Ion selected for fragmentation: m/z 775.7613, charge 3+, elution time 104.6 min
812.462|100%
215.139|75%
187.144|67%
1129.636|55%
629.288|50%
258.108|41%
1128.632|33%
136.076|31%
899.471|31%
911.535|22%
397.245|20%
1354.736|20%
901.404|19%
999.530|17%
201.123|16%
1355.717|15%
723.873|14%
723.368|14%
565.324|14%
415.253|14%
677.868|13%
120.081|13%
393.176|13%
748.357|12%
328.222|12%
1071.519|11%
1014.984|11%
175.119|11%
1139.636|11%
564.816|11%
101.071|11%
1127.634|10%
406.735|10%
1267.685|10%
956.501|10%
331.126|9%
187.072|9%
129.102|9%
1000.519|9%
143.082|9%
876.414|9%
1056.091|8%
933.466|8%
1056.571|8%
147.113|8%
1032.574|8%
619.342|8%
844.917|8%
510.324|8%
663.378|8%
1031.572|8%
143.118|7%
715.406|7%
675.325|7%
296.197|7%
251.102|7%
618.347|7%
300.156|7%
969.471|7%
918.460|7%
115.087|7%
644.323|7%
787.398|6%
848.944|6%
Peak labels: y1 at 175.119 | y5 at 618.347 | y6 at 715.406 | y7 at 812.462 | y7++ at 406.735 | y8 at 911.535 | y10 at 1139.636 | y12 at 1267.685 | y13 at 1354.736 | y13++ at 677.868 | y16++ at 848.944 | y17++ at 899.471 | y19++ at 999.530 | b2 at 215.139 | b3 at 328.222 | b4 at 415.253 | b4-H2O at 397.245 | b5-H2O at 510.324 | a2 at 187.144 | int(AD) at 187.072 | int(LS) at 201.123 | int(ADI) at 300.156 | int(TDN) at 331.126
Suggested sequence: TLLSITDNISGADIVPPKDTVR, probability 99%
Chemical formula: C101H173N27O35 | Monoisotopic mass: 2324.2587 Da | Precursor error: +1.4 ppm | Intensity explained: 47% | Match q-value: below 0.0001 | Measured neutral mass: 2324.262 Da | Residues the ladder does not order: T1-L2, D7-I9, G11-A12, D13-I14, K18-V21

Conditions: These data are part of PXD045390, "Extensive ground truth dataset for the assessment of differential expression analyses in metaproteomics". Protease: trypsin. Acquired on Orbitrap Exploris 480 with HCD.